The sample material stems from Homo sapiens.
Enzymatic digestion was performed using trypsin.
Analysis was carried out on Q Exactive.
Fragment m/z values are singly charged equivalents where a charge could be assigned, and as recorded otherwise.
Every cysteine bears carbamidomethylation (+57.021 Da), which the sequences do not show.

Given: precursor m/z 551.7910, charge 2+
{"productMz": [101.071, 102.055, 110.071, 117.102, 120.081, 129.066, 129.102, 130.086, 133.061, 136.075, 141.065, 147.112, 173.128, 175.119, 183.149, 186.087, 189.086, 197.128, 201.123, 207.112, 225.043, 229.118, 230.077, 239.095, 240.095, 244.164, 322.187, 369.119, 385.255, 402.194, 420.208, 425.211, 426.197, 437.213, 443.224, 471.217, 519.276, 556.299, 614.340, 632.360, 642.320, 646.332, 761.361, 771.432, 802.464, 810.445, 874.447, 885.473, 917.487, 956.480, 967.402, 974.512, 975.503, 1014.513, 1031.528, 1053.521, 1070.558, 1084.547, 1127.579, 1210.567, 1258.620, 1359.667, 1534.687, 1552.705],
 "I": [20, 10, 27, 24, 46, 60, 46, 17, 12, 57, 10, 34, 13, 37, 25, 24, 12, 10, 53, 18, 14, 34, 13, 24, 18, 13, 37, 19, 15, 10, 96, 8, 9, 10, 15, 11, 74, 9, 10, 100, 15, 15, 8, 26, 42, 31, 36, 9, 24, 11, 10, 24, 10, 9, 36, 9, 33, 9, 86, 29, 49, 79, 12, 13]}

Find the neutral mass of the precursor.
In daltons, 1101.567, from (m/z − 1.00728) × 2.

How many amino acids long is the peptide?
Residue count: 11.

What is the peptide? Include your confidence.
{"QGDLAVSGDIK": "high, 99%"}

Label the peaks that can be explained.
a1+ at 101.07; y1-H2O+ at 129.10; y1-NH3+ at 130.09; y1+ at 147.11; b2+ at 186.09; y5+ at 519.28; y8+ at 802.46; y9+ at 917.49; y10+ at 974.51

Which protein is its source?
Neuroblast differentiation-associated protein AHNAK (AHNAK, Q09666), residues 5371 to 5381.

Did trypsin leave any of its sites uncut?
No site was missed.

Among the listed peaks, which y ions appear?
y1, y5, y8, y9 and y10.

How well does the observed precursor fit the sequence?
Compared with the calculated m/z (551.7906), the error amounts to +0.8 ppm.